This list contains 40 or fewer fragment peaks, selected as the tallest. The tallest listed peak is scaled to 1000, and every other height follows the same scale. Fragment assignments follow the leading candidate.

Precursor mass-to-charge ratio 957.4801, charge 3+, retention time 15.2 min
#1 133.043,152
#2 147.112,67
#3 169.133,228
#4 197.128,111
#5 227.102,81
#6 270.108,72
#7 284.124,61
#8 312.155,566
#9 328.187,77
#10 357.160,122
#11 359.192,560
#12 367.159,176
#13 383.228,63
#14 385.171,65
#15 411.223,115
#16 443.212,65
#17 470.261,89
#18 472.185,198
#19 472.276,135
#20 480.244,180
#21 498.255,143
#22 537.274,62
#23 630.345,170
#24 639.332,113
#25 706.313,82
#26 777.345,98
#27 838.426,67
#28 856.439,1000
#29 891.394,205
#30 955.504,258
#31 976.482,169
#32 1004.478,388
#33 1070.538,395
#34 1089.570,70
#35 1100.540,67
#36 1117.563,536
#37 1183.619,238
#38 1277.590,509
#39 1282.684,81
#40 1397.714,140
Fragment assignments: y1 +K at 147.112; y3 +PD at 359.192; y4 +L at 472.276; y6 +GT at 630.345; y8 +PE at 856.439; y9 +V at 955.504; y10 +D at 1070.538; y11 +L at 1183.619; y12 +V at 1282.684; y13 +D at 1397.714; b3 +GPD at 270.108; b7 at 706.313; b8 +A at 777.345; b9 +N at 891.394; b10 +L at 1004.478; b11 +L at 1117.563; b12 +C(cam) at 1277.590; y8-H2O at 838.426; b11-NH3 at 1100.540; a10 at 976.482; a11 at 1089.570; internal-PV-CO at 169.133; internal-PV at 197.128; internal-PE at 227.102; internal-PEG at 284.124; internal-PVD at 312.155; internal-DVL at 328.187; internal-C(cam)PV at 357.160; internal-PEGT at 385.171; internal-PVDV at 411.223; internal-DVLD at 443.212; internal-C(cam)PVD at 472.185; internal-PEGTL at 498.255; internal-PVDVLD at 639.332; immonium C(cam) at 133.043
Top candidate: GPDGELHANLLC(cam)PVDVLDVPEGTLPDK
Probability: 99%
Chemical formula: C125H200N32O43S; Calculated monoisotopic mass: 2869.4168 Da; Share of listed intensity explained: 93%; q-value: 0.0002; Order taken from the database: G1-D3, G4-H7, P13-V14, P20-E21, G22-T23, P25-D26

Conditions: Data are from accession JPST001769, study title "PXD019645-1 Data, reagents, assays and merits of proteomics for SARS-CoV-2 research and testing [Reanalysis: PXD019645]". Digestion protease: trypsin. Run on Orbitrap Fusion Lumos.